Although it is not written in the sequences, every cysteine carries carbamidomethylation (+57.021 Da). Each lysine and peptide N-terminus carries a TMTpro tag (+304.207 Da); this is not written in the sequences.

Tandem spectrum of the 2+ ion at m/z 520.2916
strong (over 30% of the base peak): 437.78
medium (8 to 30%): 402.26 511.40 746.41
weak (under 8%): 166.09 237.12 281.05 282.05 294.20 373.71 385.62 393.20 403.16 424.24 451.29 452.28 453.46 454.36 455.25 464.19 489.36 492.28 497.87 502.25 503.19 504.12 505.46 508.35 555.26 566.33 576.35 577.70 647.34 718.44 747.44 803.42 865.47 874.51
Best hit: EAAAVGAF
Match probability: 99%
Precursor mass error: +1.5 ppm
Explained intensity: 22%
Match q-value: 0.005
Protein match: Methionine adenosyltransferase 2 subunit beta (MAT2B, Q9NZL9)
Taxon: Homo sapiens
Peaks accounted for: 166.09 (y1), 237.12 (y2), 294.20 (y3), 393.20 (y4), 511.40 (precursor-H2O²⁺), 647.34 (b4), 746.41 (b5), 747.44 (b5 isotope), 803.42 (b6), 874.51 (b7)

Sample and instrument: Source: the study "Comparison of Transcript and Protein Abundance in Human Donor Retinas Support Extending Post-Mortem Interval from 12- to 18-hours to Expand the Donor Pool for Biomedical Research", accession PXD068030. The sample was obtained from Homo sapiens. The sample: material: retina (macular punch inferior to fovea); mixed in multiplex: post-mortem interval 12 h and 18 h, 7 donors; fraction: high pH fraction 20% acetonitrile. enzyme=trypsin. The spectra come from Orbitrap Eclipse, and fragmentation was by CID. Expect fragment mass errors of up to 0.5 m/z.